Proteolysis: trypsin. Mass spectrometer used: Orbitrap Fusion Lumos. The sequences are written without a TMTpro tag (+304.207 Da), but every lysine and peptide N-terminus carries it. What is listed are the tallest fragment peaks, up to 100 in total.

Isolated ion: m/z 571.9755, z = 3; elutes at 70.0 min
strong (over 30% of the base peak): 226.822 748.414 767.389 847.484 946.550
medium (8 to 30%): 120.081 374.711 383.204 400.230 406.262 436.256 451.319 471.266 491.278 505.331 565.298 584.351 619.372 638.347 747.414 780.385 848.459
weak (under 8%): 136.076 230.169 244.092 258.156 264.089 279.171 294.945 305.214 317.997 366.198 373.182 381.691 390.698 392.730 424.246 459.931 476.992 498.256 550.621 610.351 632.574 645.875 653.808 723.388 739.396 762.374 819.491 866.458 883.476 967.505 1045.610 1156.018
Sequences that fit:
- EGFEVTYLAPQR, near certain
Monoisotopic mass: 1712.9058 Da | Explained intensity: 31% | Cleavages seen: 8 of 11 | Precursor neutral mass: 1712.905 Da | Order not shown by the fragments: E1-G2, P10-R12
Peak identities:
mz,ion
400.230,y3
471.266,y4
584.351,y5
747.414,y6
848.459,y7
491.278,b2
638.347,b3
767.389,b4
866.458,b5
967.505,b6
383.204,y3-NH3
406.262,a1
610.351,a3
739.396,a4
120.081,F immonium
136.076,Y immonium
305.214,tag ion